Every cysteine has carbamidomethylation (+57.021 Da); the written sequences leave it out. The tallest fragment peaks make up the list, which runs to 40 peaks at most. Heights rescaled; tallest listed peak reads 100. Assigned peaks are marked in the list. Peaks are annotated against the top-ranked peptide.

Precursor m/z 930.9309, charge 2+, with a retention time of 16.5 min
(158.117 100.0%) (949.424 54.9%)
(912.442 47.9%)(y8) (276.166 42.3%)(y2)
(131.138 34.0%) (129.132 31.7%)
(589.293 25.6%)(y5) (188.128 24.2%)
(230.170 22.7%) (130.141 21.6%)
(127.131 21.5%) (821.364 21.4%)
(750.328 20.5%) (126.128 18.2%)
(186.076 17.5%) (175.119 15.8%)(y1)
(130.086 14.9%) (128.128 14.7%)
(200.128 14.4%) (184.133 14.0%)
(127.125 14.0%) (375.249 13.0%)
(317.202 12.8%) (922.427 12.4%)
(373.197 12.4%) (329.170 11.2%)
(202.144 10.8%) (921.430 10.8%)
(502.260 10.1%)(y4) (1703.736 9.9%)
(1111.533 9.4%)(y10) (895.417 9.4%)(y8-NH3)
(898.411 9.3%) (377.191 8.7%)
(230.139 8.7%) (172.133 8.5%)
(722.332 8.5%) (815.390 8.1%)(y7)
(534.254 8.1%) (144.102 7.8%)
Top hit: TKSGCSEAQPPESPETR (confidence 90%)
Modifications: only the fixed ones; Intensity explained: 22%; Cleavages seen: 7 of 16; Protein match: Transforming acidic coiled-coil-containing protein 3 (TACC3, Q9Y6A5); Measured neutral mass: 1859.847 Da; Stretches of unproven order: T1-E7, A8-Q9, P11-E12, P14-E15

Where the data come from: organism=Homo sapiens. MS2 fragmentation method: HCD.